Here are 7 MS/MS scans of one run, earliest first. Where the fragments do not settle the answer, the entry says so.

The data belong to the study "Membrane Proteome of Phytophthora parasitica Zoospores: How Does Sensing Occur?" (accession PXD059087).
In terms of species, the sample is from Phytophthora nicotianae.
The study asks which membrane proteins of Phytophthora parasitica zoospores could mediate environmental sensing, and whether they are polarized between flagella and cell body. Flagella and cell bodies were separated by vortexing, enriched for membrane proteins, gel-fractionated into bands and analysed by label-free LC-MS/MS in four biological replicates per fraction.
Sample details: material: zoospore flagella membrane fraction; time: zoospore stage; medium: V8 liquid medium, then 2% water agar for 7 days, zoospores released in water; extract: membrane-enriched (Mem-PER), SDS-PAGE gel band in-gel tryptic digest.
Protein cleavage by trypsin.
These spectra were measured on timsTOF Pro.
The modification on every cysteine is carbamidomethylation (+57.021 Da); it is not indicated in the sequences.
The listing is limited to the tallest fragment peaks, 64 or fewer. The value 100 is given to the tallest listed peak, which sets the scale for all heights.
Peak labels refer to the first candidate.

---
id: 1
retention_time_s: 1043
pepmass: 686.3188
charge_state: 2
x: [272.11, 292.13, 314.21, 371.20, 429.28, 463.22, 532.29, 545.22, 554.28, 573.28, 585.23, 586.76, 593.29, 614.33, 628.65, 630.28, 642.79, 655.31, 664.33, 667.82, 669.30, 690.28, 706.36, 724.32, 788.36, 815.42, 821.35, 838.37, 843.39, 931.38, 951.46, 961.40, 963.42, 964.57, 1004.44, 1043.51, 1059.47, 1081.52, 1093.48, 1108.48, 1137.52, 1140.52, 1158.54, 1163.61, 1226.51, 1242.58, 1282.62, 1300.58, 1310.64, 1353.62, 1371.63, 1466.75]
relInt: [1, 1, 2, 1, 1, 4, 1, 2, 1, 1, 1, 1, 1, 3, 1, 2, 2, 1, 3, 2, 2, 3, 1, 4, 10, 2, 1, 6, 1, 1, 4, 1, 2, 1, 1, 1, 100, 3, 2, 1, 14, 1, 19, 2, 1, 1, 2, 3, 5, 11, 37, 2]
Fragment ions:
463.22,y4
724.32,y6 +NF
838.37,y7 +N
951.46,y8 +L
1137.52,y10 +GE
1300.58,y11 +Y
292.13,b3 +AYG
821.35,y7-NH3
630.28,b6-H2O
Best hit: AYGELNNFSNDK, 90%
Mods: none
Chemical formula: C59H86N16O22
Precursor mass error: +9.3 ppm
Residues whose order the peaks leave open: N7-F8, S9-K12

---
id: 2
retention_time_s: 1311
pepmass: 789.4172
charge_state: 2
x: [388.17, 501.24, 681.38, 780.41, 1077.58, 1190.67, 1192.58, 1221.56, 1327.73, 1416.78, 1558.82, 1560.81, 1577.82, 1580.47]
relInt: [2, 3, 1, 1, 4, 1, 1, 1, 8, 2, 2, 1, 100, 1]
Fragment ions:
1077.58,y11
1190.67,y12 +L
1327.73,y13 +H
388.17,b3 +YSH
501.24,b4 +L
780.41,precursor-H2O(2+)
1577.82,precursor
Best hit: YSHLSSDTVSAVLAK, 60%

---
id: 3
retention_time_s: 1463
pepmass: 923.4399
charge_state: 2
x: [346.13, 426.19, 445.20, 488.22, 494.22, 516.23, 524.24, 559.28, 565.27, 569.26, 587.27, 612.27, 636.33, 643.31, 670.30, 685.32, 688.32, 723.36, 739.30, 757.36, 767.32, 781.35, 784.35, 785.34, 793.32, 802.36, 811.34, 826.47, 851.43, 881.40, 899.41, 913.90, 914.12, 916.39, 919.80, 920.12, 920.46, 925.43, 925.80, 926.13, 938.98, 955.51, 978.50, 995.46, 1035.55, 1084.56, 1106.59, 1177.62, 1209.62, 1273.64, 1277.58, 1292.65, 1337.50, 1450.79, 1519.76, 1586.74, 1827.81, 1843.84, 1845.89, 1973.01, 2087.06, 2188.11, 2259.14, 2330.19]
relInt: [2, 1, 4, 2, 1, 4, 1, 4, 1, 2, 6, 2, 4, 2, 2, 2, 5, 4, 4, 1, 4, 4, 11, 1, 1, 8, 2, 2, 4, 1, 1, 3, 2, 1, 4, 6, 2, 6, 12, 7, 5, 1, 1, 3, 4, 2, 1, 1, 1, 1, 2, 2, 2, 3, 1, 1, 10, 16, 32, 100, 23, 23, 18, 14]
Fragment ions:
636.33,y5
723.36,y6 +S
851.43,y7 +Q
1035.55,y9 +LA
1106.59,y10 +A
1177.62,y11 +A
1292.65,y12 +D
811.34,b7
995.46,b9 +LA
793.32,b7-H2O
Best hit: YFDQDAALAQSPQTYK, 90%
Mods: none
Chemical formula: C83H120N20O28
Precursor mass error: +3.9 ppm
Residues whose order the peaks leave open: Y1-Q4, L8-A9, P12-K16

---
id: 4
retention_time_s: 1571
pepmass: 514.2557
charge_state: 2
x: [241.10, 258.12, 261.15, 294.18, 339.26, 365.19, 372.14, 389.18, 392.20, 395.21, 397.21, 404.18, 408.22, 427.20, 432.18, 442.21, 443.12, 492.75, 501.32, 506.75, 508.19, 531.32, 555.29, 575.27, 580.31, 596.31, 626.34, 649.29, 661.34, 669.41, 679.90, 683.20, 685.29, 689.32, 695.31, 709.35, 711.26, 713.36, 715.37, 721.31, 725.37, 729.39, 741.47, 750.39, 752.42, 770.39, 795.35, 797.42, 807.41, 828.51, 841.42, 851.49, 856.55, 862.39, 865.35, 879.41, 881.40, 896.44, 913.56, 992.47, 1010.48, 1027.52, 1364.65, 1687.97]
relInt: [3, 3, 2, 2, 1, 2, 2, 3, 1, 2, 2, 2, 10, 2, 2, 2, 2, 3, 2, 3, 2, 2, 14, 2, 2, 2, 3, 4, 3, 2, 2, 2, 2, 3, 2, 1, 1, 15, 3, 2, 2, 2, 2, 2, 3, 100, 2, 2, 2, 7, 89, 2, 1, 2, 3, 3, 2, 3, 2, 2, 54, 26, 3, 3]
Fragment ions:
294.18,y2 +FK
408.22,y4 +GG
555.29,y5 +F
713.36,y7 +SA
770.39,y8 +G
841.42,y9 +A
258.12,b2 +WA
881.40,b9
Best hit: WAGSAFGGFK, 99%
Mods: none
Chemical formula: C50H66N12O12
Precursor mass error: +4.4 ppm
Residues whose order the peaks leave open: S4-A5

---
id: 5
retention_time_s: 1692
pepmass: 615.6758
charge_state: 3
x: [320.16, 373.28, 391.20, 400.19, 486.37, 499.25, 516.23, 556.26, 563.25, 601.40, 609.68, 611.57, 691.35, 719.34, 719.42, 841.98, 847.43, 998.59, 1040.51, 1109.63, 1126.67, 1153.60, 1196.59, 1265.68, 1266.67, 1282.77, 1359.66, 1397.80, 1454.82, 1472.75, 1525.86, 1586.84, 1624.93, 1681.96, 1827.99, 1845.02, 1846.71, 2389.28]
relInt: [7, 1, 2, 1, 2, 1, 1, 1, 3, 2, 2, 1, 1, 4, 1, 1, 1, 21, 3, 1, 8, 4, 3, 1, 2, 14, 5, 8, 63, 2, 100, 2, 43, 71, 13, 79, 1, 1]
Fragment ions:
373.28,y3 +LIK
486.37,y4 +I
601.40,y5 +D
998.59,y9
1126.67,y10 +K
1282.77,y12 +GV
1397.80,y13 +D
1454.82,y14 +G
1525.86,y15 +A
1624.93,y16 +V
1681.96,y17 +G
320.16,b3 +YGV
391.20,b4 +A
563.25,b6 +GD
719.34,b8 +GV
847.43,b9 +K
1359.66,b14
1472.75,b15 +I
691.35,a8
609.68,precursor-H2O(3+)
1845.02,precursor
Best hit: YGVAGDGVKPSNVDILIK, 99%
Mods: none
Chemical formula: C83H137N21O26
Precursor mass error: +0.7 ppm
Residues whose order the peaks leave open: G7-V8, P10-V13, L16-K18

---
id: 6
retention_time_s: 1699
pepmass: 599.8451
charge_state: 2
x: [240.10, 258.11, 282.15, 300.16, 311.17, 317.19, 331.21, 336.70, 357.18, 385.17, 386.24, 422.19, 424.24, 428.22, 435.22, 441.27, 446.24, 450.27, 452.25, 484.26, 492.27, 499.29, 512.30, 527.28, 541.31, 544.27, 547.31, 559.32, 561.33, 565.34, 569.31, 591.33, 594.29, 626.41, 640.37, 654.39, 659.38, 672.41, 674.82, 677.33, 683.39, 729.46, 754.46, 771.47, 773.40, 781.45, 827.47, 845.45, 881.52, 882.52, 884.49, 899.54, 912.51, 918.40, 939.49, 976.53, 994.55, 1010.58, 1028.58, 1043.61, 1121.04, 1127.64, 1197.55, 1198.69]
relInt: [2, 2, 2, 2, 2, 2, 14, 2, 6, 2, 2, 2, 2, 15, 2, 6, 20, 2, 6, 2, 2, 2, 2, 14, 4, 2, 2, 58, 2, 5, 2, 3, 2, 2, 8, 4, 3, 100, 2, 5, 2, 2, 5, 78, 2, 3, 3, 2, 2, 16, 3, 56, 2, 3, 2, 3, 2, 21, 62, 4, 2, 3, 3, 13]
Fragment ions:
331.21,y3 +GVR
446.24,y4 +D
559.32,y5 +L
672.41,y6 +L
336.70,y6(2+)
771.47,y7 +V
386.24,y7(2+)
899.54,y8 +Q
450.27,y8(2+)
1028.58,y9 +E
1127.64,y10 +V
300.16,b3 +AVE
428.22,b4 +Q
527.28,b5 +V
640.37,b6 +L
541.31,y5-H2O
654.39,y6-H2O
754.46,y7-NH3
881.52,y8-H2O
882.52,y8-NH3
441.27,y8-H2O(2+)
1010.58,y9-H2O
499.29,a5
591.33,precursor-NH3(2+)
1198.69,precursor
258.11,internal EQ
357.18,internal VEQ
Best hit: AVEQVLLDGVR, 99%
Mods: none
Chemical formula: C52H91N15O17
Precursor mass error: +3.3 ppm
Protein: 3-isopropylmalate dehydrogenase (AM587_10004838, W2HG16)
Residues: 321-331
Organism: Phytophthora nicotianae
Residues whose order the peaks leave open: G9-R11

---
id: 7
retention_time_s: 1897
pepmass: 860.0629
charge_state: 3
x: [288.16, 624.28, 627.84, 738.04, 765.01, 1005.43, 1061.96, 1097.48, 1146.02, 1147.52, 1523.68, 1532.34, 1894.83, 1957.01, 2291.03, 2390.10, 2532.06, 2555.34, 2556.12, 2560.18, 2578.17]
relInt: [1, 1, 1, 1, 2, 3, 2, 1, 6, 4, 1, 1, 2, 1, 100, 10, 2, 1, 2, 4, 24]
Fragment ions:
1894.83,y16
1005.43,y17(2+) +D
1061.96,y18(2+) +I
1097.48,y19(2+) +A
2291.03,y20 +P
1146.02,y20(2+)
2390.10,y21 +V
288.16,b3 +STV
2578.17,precursor
Best hit: STVPAIDFVCLECRDDGPEGNAR, 90%
Mods: only the fixed ones
Chemical formula: C106H168N32O39S2
Precursor mass error: +3.1 ppm
Residues whose order the peaks leave open: S1-T2, F8-R23